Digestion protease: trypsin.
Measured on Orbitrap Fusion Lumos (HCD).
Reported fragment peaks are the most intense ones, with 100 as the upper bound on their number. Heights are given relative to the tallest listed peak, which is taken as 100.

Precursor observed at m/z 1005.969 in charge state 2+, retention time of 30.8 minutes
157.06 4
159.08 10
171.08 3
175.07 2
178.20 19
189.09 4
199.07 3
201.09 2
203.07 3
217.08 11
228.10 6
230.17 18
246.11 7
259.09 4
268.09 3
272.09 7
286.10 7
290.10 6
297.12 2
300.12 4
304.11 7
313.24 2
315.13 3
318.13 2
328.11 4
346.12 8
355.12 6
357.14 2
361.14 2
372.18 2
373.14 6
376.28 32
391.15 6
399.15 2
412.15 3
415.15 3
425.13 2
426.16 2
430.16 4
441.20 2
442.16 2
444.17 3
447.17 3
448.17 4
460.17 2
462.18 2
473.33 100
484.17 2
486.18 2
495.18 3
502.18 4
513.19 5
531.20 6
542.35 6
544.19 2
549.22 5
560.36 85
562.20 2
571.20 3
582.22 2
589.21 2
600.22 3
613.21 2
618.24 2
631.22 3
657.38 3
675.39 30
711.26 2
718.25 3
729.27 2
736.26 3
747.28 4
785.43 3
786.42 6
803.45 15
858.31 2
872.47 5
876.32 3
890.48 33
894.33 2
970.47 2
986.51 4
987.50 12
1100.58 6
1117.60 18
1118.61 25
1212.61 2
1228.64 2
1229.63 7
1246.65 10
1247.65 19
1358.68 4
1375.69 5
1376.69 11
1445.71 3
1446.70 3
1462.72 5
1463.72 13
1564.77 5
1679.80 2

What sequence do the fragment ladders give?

The neutral mass of the precursor (m/z 1005.969, 2+) is 2009.923 Da.

Take water plus a proton (19.018) as the start and read the y series from the C-terminus:
y1 376.28: +357.26 = K(+229.16)
y2 473.33: +97.05 = P
y3 560.36: +87.03 = S
y4 675.39: +115.03 = D
y5 803.45: +128.06 = Q
y6 890.48: +87.03 = S
y8 1117.60: +227.12 = a gap consistent with A + R, or L/I + N, or Q + V
y9 1246.65: +129.05 = E
y10 1375.69: +129.04 = E
y11 1462.72: +87.03 = S
From the last y ion to the whole peptide (MH+): 548.21 = an unresolved gap

The b-ion series, read from the N-terminus, with a start of 1.007 (one proton):
b2 159.08: +158.07 = a gap consistent with A + S, or G + T
b3 246.11: +87.03 = S
b5 448.17: +202.06 = a gap consistent with A + M, or D + S
b6 549.22: +101.05 = T
b? 894.33: +345.11 = an unresolved gap

Reading, N- to C-terminus: {158.07}S{202.06}TSEE{227.12}SQDSPK[+229.1629] (unresolved stretches are given as masses).

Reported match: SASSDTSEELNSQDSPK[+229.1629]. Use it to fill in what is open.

Gap 158.07 -> SA (158.069)
Gap 202.06 -> SD (202.059)
Gap 227.12 -> LN (227.127)
Total: 2009.923 Da calculated, 2009.923 Da from the precursor.

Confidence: 99%
Assigned peaks: {"int(SS-H2O)": 157.06, "b2": 159.08, "int(TS-H2O)": 171.08, "int(SS)": 175.07, "int(TS)": 189.09, "int(DT-H2O)": 199.07, "int(SD)": 203.07, "int(DT)": 217.08, "b3-H2O": 228.10, "intact tag": 230.17, "b3": 246.11, "int(EE)": 259.09, "int(SSD-H2O)": 272.09, "int(SDT-H2O)": 286.10, "int(SSD)": 290.10, "int(DSP)": 300.12, "int(SDT)": 304.11, "b4-H2O": 315.13, "int(TSE)": 318.13, "int(SEE-H2O)": 328.11, "int(SEE)": 346.12, "int(ASSD)": 361.14, "int(EEL)": 372.18, "y1": 376.28, "int(SSDT)": 391.15, "b5-H2O": 430.16, "int(TSEE)": 447.17, "b5": 448.17, "y2": 473.33, "b6-H2O": 531.20, "y3-H2O": 542.35, "b6": 549.22, "y3": 560.36, "b7-H2O": 618.24, "y4-H2O": 657.38, "y4": 675.39, "b8-H2O": 747.28, "y5-H2O": 785.43, "y5-NH3": 786.42, "y5": 803.45, "y6-H2O": 872.47, "b9-H2O": 876.32, "y6": 890.48, "b9": 894.33, "y7-H2O": 986.51, "y7-NH3": 987.50, "y8-NH3": 1100.58, "y8": 1117.60, "y8 M+1": 1118.61, "y9-H2O": 1228.64, "y9": 1246.65, "y10": 1375.69, "y11": 1462.72}